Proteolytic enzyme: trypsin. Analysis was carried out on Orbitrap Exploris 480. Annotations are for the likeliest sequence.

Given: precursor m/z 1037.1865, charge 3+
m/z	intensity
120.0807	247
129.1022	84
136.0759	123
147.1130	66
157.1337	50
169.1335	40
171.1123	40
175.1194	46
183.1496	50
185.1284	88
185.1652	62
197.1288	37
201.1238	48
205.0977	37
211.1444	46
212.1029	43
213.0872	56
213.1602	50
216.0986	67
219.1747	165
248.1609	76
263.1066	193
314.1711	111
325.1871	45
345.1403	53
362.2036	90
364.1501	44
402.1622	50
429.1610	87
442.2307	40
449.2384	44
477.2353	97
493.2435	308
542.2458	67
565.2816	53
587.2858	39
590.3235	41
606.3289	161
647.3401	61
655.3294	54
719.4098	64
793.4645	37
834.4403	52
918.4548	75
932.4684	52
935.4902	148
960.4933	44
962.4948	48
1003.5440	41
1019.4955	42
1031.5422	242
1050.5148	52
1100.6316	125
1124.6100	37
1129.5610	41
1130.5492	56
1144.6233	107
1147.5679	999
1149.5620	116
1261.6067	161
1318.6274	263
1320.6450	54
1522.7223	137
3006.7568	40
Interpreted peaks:
imm. F	120.0807
y1-H2O	129.1022
imm. Y	136.0759
y1	147.1130
a2	157.1337
internal-LG	171.1123
b2	185.1284
internal-VI-CO	185.1652
internal-GF	205.0977
internal-NP	212.1029
internal-PD	213.0872
internal-VI	213.1602
internal-SQ	216.0986
y2	248.1609
b3	314.1711
internal-SQE	345.1403
y3	362.2036
internal-AEY	364.1501
internal-SQEG	402.1622
internal-PDTD	429.1610
a4	449.2384
b4	477.2353
y4	493.2435
internal-PDTDL	542.2458
y10-H2O++	565.2816
b5	590.3235
y5	606.3289
b6	647.3401
internal-PDTDLI	655.3294
y6	719.4098
y7	834.4403
y8-NH3	918.4548
b9	932.4684
y8	935.4902
a10	1003.5440
b10	1031.5422
y9	1050.5148
y10-H2O	1129.5610
y10-NH3	1130.5492
b11	1144.6233
y10	1147.5679
y11	1261.6067
y12	1318.6274
y14	1522.7223
Best match: LAEYLGLDGVIVSQEGFGNPDTDLIMNTK (99%)
Elemental formula: C137H217N33O47S | Cleavages seen: 21 of 28 | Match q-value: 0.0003 | Observed mass: 3108.538 Da